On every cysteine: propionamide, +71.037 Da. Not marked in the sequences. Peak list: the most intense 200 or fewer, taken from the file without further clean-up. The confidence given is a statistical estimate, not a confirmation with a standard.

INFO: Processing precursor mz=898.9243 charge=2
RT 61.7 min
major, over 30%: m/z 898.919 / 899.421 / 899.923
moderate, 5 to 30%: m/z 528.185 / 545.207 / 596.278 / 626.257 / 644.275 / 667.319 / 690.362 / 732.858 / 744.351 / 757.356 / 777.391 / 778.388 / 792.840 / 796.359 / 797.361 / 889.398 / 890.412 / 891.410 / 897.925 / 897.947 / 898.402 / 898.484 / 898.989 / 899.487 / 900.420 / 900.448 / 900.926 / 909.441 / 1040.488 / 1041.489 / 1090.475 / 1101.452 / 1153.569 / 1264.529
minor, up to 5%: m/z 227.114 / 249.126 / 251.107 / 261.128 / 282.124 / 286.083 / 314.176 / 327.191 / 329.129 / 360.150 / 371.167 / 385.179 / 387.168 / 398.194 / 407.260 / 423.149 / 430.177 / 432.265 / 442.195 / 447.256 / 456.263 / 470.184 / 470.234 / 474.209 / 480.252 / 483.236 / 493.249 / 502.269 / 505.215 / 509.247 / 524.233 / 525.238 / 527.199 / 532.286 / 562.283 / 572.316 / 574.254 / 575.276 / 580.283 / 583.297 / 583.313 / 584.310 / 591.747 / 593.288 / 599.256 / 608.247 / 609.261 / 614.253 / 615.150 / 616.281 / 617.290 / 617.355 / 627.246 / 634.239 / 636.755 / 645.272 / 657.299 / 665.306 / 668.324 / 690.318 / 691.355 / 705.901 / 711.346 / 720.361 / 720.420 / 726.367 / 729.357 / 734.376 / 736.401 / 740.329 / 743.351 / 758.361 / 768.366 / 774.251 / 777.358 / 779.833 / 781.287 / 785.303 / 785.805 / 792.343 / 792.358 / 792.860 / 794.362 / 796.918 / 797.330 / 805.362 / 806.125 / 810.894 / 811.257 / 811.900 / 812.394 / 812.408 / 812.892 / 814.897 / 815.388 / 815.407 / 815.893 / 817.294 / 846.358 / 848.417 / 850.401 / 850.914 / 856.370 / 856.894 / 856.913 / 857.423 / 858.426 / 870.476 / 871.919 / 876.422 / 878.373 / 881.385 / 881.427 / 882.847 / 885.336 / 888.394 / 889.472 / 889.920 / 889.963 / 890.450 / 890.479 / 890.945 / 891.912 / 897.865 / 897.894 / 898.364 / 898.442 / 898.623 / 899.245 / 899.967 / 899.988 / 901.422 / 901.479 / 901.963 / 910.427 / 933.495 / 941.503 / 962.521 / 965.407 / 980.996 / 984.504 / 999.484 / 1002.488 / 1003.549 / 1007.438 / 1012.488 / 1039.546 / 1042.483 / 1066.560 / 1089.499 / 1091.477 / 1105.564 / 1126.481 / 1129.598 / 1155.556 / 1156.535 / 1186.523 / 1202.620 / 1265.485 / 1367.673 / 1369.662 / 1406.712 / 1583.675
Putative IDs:
1) CPGTDVIMIESANYGR (99%)
Mods: only the fixed ones
Molecular formula: C75H121N21O26S2
Calculated monoisotopic mass: 1795.8233 Da
Intensity explained: 44%
Backbone bonds with an ion: 11 of 15
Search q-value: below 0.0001
From protein: Adhesion G protein-coupled receptor L3 (ADGRL3, Q9HAR2)
Protein's organism: Homo sapiens
Neutral mass: 1795.834 Da
Order taken from the database: P2-G3, N13-R16
Interpreted peaks:
m/z 509.25: y4
m/z 580.28: y5
m/z 667.32: y6
m/z 796.36: y7
m/z 909.44: y8
m/z 1040.49: y9
m/z 1153.57: y10
m/z 1367.67: y12
m/z 811.90: y15 2+
m/z 329.13: b3
m/z 430.18: b4
m/z 545.21: b5
m/z 644.28: b6
m/z 757.36: b7
m/z 888.39: b8
m/z 527.20: b5-H2O
m/z 626.26: b6-H2O
m/z 616.28: a6
m/z 889.92: p-H2O 2+
m/z 890.41: p-NH3 2+
m/z 898.92: p 2+
m/z 583.31: internal PGTDVI
m/z 617.29: a6 M+1
m/z 668.32: y6 M+1
m/z 758.36: b7 M+1
m/z 797.36: y7 M+1
m/z 812.39: y15 2+ M+1
m/z 812.41: y15 2+ M+1
m/z 812.89: y15 2+ M+2
m/z 899.42: p 2+ M+1
m/z 899.92: p 2+ M+2
m/z 900.42: p 2+ M+3
m/z 1041.49: y9 M+1
m/z 1042.48: y9 M+2

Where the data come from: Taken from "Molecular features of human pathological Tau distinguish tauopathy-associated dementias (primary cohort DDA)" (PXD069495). The sample was obtained from Homo sapiens. The sample was digested using trypsin. Analysis was carried out on timsTOF Pro.